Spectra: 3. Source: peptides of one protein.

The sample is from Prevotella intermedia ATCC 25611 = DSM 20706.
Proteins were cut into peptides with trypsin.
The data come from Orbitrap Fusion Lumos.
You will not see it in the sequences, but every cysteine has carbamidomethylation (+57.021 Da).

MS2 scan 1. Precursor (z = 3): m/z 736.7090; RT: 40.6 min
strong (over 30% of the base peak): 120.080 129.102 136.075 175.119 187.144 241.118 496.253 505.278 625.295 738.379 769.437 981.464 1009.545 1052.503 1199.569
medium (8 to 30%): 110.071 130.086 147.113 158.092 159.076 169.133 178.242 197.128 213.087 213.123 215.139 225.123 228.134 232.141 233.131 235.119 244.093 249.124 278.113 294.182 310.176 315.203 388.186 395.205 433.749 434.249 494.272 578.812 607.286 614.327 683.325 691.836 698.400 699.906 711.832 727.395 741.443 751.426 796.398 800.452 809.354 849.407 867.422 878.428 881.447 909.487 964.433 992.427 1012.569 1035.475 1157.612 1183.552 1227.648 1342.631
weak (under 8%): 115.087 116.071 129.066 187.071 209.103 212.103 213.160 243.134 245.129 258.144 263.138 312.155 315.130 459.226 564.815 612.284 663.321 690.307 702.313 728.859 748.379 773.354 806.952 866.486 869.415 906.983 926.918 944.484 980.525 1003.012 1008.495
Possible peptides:
- KFHATLAPE(+14.02)FANELETYGR (strong, 90%)
Ions assigned:
175.119  y1 +R
232.141  y2 +G
395.205  y3 +Y
496.253  y4 +T
625.295  y5 +E
738.379  y6 +L
867.422  y7 +E
981.464  y8 +N
1052.503  y9 +A
1199.569  y10 +F
1342.631  y11 +E(+14.02)
698.400  b6
769.437  b7 +A
866.486  b8 +P
433.749  b8++
1009.545  b9 +E(+14.02)
505.278  b9++
578.812  b10++ +F
1227.648  b11 +A
614.327  b11++
158.092  y1-NH3
607.286  y5-H2O
849.407  y7-H2O
964.433  y8-NH3
1035.475  y9-NH3
711.832  y12-NH3++
751.426  b7-H2O
1008.495  b18-H2O++
741.443  a7
187.144  TL-CO internal
197.128  TL-H2O internal
209.103  HA internal
213.123  PE(+14.02)-CO internal
215.139  TL internal
225.123  EL-H2O internal
241.118  PE(+14.02) internal
243.134  EL internal
244.093  NE internal
312.155  APE(+14.02) internal
315.130  ANE internal
388.186  PE(+14.02)F internal
459.226  APE(+14.02)F internal
702.313  PE(+14.02)FANE internal
110.071  H immonium
120.080  F immonium
136.075  Y immonium

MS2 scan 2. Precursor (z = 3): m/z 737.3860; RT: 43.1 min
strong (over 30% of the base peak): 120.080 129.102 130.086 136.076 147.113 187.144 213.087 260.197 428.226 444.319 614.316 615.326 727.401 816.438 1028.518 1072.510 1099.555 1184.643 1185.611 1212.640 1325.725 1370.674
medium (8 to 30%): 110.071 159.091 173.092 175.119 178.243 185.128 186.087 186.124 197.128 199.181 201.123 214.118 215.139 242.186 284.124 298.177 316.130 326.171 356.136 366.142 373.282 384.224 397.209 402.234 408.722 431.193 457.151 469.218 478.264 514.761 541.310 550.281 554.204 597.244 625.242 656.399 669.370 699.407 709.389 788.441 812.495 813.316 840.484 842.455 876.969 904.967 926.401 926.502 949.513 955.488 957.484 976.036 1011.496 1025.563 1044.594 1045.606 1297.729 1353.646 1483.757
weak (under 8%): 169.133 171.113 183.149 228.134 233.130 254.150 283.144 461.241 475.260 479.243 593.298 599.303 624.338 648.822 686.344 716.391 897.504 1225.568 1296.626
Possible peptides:
- KTATPDIIGQLDDNIHW(+31.99)IK (strong, 90%)
Ions assigned:
147.113  y1 +K
260.197  y2 +I
478.264  y3 +W(+31.99)
615.326  y4 +H
842.455  y6 +NI
957.484  y7 +D
479.243  y7++
1072.510  y8 +D
593.298  y9++ +L
1370.674  y11 +GQ
1483.757  y12 +I
904.967  y15++ +PDI
955.488  y16++ +T
402.234  b4
614.316  b6 +PD
727.401  b7 +I
840.484  b8 +I
897.504  b9 +G
1025.563  b10 +Q
129.102  y1-H2O
130.086  y1-NH3
242.186  y2-H2O
461.241  y3-NH3
1296.626  y10-NH3
648.822  y10-NH3++
1353.646  y11-NH3
384.224  b4-H2O
709.389  b7-H2O
699.407  a7
812.495  a8
326.171  PDI internal
469.218  IHW(+31.99) internal
624.338  PDIIGQ internal
110.071  H immonium
159.091  W immonium

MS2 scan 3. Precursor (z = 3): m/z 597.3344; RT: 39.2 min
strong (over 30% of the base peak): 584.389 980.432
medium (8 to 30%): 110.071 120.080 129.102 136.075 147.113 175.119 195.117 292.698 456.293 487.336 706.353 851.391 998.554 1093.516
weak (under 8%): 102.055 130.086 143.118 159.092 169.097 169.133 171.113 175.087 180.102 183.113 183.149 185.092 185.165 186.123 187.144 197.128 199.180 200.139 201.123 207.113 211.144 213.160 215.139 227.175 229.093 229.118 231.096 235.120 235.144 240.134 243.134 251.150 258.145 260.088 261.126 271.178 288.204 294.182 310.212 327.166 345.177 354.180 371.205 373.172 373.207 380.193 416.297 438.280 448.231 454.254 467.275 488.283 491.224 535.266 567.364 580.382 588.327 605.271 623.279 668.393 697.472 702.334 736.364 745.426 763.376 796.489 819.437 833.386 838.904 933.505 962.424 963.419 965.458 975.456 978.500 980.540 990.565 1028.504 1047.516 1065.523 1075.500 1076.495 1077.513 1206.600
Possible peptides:
- ELHENLDELIPAIRK (very strong, 99%)
Ions assigned:
147.113  y1 +K
416.297  y3 +IR
487.336  y4 +A
584.389  y5 +P
292.698  y5++
697.472  y6 +I
243.134  b2 +EL
380.193  b3 +H
623.279  b5 +EN
736.364  b6 +L
851.391  b7 +D
980.432  b8 +E
1093.516  b9 +L
1206.600  b10 +I
129.102  y1-H2O
130.086  y1-NH3
200.139  y3-NH3++
567.364  y5-NH3
491.224  b4-H2O
605.271  b5-H2O
833.386  b7-H2O
962.424  b8-H2O
1075.500  b9-H2O
1076.495  b9-NH3
102.055  a1
215.139  a2
1065.523  a9
169.097  PA internal
183.149  IP-CO internal
199.180  LI-CO internal
201.123  LD-CO internal
211.144  IP internal
227.175  LI internal
229.118  LD internal
251.150  LH internal
438.280  PAIR internal
110.071  H immonium
963.419  b8-H2O iso1

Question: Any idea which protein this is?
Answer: Urocanate hydratase (hutU, A0A2A6EE48).

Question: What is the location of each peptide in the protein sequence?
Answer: KFHATLAPEFANELETYGR (57-75), ELHENLDELIPAIRK (287-301), KTATPDIIGQLDDNIHWIK (469-487).

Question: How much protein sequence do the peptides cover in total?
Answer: Residue count: 53 covered of 665 total (8%).